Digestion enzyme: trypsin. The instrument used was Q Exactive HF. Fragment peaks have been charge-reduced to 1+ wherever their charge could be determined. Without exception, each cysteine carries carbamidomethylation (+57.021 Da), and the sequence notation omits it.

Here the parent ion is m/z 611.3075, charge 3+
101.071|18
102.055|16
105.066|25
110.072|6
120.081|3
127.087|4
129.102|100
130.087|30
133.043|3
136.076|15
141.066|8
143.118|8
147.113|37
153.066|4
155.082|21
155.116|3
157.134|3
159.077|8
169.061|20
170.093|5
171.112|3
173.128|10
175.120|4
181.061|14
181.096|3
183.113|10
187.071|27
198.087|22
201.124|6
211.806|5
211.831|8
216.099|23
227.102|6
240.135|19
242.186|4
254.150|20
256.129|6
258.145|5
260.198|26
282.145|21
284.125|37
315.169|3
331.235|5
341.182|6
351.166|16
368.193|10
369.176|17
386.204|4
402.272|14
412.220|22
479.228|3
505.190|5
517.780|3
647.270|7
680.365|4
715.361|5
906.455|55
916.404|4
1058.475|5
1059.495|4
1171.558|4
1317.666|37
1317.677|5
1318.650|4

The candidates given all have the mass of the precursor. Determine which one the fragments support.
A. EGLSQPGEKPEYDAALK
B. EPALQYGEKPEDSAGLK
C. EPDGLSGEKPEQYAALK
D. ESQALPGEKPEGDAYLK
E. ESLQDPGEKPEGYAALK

EGLSQPGEKPEYDAALK, choice A. The counts of b and y ions that match are 9 for A, 3 for B, 5 for C, 2 for D and 4 for E.

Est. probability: 99%
Peaks accounted for: 101.071 Q immonium; 102.055 a1; 129.102 y1-H2O; 130.087 y1-NH3; 136.076 Y immonium; 147.113 y1; 159.077 a2; 169.061 b2-H2O; 187.071 b2; 240.135 internal GLS-H2O; 242.186 y2-H2O; 258.145 internal GLS; 260.198 y2; 282.145 b3-H2O; 284.125 internal PGE; 315.169 internal GEK; 331.235 y3; 369.176 b4-H2O; 386.204 internal GLSQ; 402.272 y4; 412.220 internal PGEK; 505.190 internal PEYD; 517.780 y9^2+; 647.270 internal PEYDAA; 680.365 y6; 906.455 y8; 1317.666 y12